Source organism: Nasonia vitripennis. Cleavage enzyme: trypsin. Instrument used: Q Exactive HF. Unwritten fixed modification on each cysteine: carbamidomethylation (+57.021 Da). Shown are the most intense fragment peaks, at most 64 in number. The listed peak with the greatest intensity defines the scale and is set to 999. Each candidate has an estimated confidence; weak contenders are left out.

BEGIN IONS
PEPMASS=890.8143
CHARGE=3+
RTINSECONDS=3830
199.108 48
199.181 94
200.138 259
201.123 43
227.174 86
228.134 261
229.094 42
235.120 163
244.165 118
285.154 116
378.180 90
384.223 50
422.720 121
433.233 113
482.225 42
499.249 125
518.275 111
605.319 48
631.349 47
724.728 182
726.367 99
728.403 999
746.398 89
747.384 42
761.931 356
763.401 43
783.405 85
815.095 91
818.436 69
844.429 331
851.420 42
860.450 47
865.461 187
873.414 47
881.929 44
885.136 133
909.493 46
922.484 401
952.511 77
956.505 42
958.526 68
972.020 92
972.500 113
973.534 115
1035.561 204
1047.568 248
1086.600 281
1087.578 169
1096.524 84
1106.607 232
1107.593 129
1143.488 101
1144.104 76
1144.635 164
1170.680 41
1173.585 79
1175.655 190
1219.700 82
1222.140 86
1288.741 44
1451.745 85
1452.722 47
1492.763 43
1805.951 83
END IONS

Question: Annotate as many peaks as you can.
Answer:
| m/z | ion |
|---|---|
| 200.138 | a2 |
| 201.123 | int. IS |
| 228.134 | b2 |
| 235.120 | int. HP |
| 285.154 | b3 |
| 384.223 | b4 |
| 433.233 | y9++ |
| 482.225 | b5-NH3 |
| 499.249 | b5 |
| 518.275 | y6 |
| 631.349 | y7 |
| 726.367 | b15++ |
| 728.403 | y8 |
| 746.398 | y17++ |
| 818.436 | b17++ |
| 865.461 | y9 |
| 885.136 | p-NH3+++ |
| 909.493 | y20++ |
| 922.484 | y10 |
| 952.511 | b9 |
| 972.020 | b20++ |
| 973.534 | y21++ |
| 1035.561 | y11 |
| 1086.600 | y23++ |
| 1106.607 | y12 |
| 1144.104 | y24++ |
| 1219.700 | y13 |
| 1222.140 | y26++ |
| 1451.745 | b15 |
| 1805.951 | b19 |

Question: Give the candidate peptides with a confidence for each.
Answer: NLGVDPEKVNISGGAIALGHPIGASGAR (0.99)